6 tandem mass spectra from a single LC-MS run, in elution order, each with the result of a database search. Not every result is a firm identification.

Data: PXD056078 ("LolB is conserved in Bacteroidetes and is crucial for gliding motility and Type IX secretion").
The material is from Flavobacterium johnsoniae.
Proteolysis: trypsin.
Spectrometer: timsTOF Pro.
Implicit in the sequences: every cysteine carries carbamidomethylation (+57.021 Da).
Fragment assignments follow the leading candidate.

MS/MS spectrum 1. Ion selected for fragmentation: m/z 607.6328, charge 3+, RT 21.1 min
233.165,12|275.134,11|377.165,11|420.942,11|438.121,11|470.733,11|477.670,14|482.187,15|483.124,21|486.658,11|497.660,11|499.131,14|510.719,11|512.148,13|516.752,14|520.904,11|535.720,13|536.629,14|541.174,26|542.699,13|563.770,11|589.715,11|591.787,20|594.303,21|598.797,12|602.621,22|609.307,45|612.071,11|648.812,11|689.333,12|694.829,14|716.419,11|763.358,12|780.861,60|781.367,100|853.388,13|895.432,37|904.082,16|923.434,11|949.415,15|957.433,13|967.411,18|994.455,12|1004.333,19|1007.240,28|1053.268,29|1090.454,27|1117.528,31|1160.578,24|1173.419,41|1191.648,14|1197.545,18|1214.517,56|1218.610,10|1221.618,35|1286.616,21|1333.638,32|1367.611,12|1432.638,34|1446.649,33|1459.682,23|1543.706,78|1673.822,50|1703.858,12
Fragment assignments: y4 = 594.30 | y7 = 895.43 | y8^2 = 516.75 | y9 = 1160.58 | y10^2 = 609.31 | y12 = 1446.65 | y13^2 = 780.86 | y14 = 1673.82 | y13-NH3 = 1543.71 | a2 = 233.17 | y13^2 M+1 = 781.37
Likeliest peptide: FINNN[Deamidated]GKHSVDYFHK (prob. 0.75) or FINN[Deamidated]NGKHSVDYFHK (prob. 0.10) or FIN[Deamidated]NNGKHSVDYFHK (prob. 0.10)
The site of the modification is ambiguous.

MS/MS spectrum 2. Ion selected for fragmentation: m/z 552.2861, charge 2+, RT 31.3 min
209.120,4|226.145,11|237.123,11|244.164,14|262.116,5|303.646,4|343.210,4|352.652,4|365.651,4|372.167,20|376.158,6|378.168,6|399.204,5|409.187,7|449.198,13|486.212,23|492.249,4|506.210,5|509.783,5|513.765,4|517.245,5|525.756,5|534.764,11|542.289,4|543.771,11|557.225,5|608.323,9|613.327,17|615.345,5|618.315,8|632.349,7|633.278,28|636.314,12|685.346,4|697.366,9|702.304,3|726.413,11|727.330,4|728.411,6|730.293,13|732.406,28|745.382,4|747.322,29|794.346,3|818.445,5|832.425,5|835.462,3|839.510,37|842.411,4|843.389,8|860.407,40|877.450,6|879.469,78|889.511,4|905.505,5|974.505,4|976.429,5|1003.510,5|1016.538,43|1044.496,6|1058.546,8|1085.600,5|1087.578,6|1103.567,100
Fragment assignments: y2 = 244.16 | y6 = 732.41 | y7 = 879.47 | y8 = 1016.54 | b3 = 372.17 | b4 = 486.21 | b5 = 633.28 | b6 = 747.32 | b7 = 860.41 | b6-NH3 = 730.29 | b6-NH3^2 = 365.65 | precursor-NH3^2 = 543.77 | precursor = 1103.57 | internal-FNF = 409.19
Likeliest peptide: SHFNFNLPK (prob. 0.99)
Modifications: none; Backbone bonds with an ion: 7 of 8

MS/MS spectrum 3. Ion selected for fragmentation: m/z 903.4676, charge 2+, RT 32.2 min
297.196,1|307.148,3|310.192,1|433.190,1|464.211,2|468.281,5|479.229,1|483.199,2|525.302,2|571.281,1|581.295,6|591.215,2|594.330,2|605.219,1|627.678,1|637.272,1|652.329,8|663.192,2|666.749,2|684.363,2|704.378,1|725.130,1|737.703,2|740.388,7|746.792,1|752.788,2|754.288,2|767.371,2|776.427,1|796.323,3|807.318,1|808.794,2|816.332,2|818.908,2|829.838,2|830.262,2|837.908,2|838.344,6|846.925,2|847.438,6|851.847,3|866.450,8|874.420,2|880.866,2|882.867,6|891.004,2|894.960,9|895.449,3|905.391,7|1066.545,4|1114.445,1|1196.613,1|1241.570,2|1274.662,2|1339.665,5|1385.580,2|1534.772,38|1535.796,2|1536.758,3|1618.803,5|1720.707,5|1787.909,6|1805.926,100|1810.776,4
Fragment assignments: y5 = 581.30 | y6 = 652.33 | y10 = 1066.55 | y15 = 1534.77 | y17^2 = 846.93 | b5 = 468.28 | b6 = 525.30 | b8 = 740.39 | y16-NH3 = 1618.80 | precursor-NH3^2 = 894.96 | precursor = 1805.93
Likeliest peptide: IGTPVGSQTVVDAN[Deamidated]GYVK (prob. 0.45)

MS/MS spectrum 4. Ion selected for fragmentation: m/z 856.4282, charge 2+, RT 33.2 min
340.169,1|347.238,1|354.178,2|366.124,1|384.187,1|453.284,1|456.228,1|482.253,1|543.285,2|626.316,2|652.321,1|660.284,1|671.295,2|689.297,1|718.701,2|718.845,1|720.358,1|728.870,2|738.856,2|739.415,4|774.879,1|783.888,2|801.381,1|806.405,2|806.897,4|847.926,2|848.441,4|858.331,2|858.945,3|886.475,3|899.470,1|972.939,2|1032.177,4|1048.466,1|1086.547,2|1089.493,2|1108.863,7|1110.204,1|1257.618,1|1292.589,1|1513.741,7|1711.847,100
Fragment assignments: y4 = 482.25 | y6 = 626.32 | y8 = 886.48 | y11 = 1257.62 | y13^2 = 728.87 | y14 = 1513.74 | b4 = 384.19 | b10 = 1086.55 | y13-NH3^2 = 720.36 | b14-H2O^2 = 738.86 | precursor-NH3^2 = 847.93 | precursor = 1711.85
Likeliest peptide: TPGQAAYHFISGYTAK (prob. 0.85)
Modifications: none; Backbone bonds with an ion: 7 of 15

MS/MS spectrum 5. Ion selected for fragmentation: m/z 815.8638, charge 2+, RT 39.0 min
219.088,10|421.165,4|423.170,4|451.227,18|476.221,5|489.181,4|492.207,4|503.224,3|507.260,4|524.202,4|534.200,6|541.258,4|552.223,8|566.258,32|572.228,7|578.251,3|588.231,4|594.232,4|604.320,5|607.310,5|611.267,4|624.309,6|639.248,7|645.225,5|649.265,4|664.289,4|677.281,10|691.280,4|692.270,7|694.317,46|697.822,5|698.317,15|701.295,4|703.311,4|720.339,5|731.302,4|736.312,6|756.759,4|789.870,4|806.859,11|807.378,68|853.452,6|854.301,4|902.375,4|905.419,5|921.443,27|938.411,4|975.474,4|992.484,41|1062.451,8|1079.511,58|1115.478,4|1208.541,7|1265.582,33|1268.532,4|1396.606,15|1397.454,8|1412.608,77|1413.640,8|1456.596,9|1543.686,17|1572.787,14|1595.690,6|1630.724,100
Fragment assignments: y3 = 451.23 | y4 = 566.26 | y5 = 694.32 | y7 = 921.44 | y8 = 992.48 | y9 = 1079.51 | y10 = 1208.54 | y11 = 1265.58 | y13 = 1543.69 | b4 = 423.17 | b5 = 552.22 | b6 = 639.25 | b13 = 1456.60 | y5-NH3 = 677.28 | y12-H2O^2 = 697.82 | y12-NH3^2 = 698.32 | b5-H2O = 534.20 | b7-H2O = 692.27 | precursor-H2O^2 = 806.86 | precursor = 1630.72
Likeliest peptide: SMFGESANLQDFER (prob. 0.99)
Modifications: none; Backbone bonds with an ion: 10 of 13

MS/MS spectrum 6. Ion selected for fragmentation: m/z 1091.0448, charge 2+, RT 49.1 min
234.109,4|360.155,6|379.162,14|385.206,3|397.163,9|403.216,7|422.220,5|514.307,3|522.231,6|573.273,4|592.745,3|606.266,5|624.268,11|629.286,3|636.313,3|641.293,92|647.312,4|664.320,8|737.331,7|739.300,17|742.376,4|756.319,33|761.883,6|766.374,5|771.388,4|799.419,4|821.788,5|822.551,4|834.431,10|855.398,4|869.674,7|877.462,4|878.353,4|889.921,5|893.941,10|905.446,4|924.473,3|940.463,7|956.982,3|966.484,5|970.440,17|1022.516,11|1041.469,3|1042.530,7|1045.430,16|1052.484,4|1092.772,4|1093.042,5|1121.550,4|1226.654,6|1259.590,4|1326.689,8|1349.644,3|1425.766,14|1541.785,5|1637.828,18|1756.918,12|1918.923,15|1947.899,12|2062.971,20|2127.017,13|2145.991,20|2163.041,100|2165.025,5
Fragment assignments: y2 = 234.11 | y5 = 641.29 | y6 = 756.32 | y7 = 855.40 | y16^2 = 889.92 | y17^2 = 940.46 | b4 = 403.22 | b6 = 664.32 | b8 = 834.43 | b10 = 1042.53 | b13 = 1326.69 | b14 = 1425.77 | b16 = 1637.83 | y3-H2O = 379.16 | y5-NH3 = 624.27 | y6-NH3 = 739.30 | y11-NH3 = 1259.59 | y19-NH3 = 2062.97 | b4-H2O = 385.21 | b6-NH3 = 647.31 | b15-H2O^2 = 761.88 | b19-H2O^2 = 1022.52 | internal-DPF = 360.16 | internal-PFYN = 522.23
Likeliest peptide: TTVTNFGLAHVANVDPFYNT (prob. 0.99)
Modifications: none; Backbone bonds with an ion: 10 of 19